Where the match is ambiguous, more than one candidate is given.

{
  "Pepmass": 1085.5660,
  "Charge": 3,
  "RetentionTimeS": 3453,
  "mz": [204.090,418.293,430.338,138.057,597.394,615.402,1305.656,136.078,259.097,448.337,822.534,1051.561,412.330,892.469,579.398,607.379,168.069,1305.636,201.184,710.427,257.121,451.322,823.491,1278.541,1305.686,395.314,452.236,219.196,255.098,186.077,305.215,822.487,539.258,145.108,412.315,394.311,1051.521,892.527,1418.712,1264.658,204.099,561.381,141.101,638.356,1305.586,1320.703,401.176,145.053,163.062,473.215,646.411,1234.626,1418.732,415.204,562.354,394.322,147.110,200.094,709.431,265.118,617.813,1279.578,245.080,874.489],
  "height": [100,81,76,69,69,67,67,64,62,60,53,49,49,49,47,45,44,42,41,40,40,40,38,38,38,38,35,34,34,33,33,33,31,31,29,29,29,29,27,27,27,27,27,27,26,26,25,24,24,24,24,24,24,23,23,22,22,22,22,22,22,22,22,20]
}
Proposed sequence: (+304.21)-IVETAGDDEALLFEALNVNDEIQK(+304.21)
Certainty: probable, 90%
Close rivals: nothing close
Modified residues: an iTRAQ 8-plex tag on the N-terminus and an iTRAQ 8-plex tag on K24; Theoretical neutral mass: 3253.7179 Da; Precursor error: -12.8 ppm; Bonds covered: 6 of 23; Observed mass: 3253.676 Da
Fragment assignments:
y1: 451.322
b1: 418.293
b3: 646.411
b9: 1234.626
b10: 1305.656
b11: 1418.732
y2-17: 562.354
whole tag: 305.215

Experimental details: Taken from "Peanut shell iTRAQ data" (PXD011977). Organism of origin: Arachis hypogaea. Experimental condition: run type: fraction series; material: shell; extract: high-pH reversed-phase peptide fraction; itraq channels: mixed treatment conditions. The peptides result from digestion with trypsin. Instrument: TripleTOF 5600.